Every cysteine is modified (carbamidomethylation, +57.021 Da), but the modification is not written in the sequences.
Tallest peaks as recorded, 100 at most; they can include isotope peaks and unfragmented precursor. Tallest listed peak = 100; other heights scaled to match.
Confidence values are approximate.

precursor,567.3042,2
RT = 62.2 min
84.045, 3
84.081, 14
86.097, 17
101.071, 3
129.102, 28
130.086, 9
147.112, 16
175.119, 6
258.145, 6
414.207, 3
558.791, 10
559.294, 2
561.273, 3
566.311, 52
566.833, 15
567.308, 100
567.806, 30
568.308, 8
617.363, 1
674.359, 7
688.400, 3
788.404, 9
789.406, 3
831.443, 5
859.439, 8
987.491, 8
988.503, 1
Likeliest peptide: ARADFLNAQK
Certainty: confident
Modified residues: none
Elemental formula: C49H80N16O15
Precursor mass error: -4.5 ppm
Explained intensity: 79%
Bonds covered: 6 of 9
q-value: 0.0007
Protein match: Imelysin-like domain-containing protein (PP_0909, Q88PE1)
Species: Pseudomonas putida
Measured neutral mass: 1132.594 Da
Residues whose order the peaks leave open: A1-D4
Fragment matches: imm(Q-NH3) (84.045); imm(K-NH3) (84.081); imm(L/I) (86.097); imm(Q) (101.071); y1-H2O (129.102); y1-NH3 (130.086); y1 (147.112); y2-NH3 (258.145); b4 (414.207); parent-NH3++ (558.791); parent-NH3++ isotope (559.294); b5 (561.273); parent++ (567.308); parent++ isotope (567.806); parent++ 2nd isotope (568.308); b6 (674.359); b7 (788.404); b7 isotope (789.406); a8 (831.443); b8 (859.439); b9 (987.491)

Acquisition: The sample was prepared from Pseudomonas putida KT2440. Experimental condition: strain: PaW85 (KT2440 isogenic); material: whole cells; genotype: rluA deletion; medium: M9 glucose + casamino acids; time: mid-log phase. The proteins had been digested by trypsin. Measured on LTQ Orbitrap XL.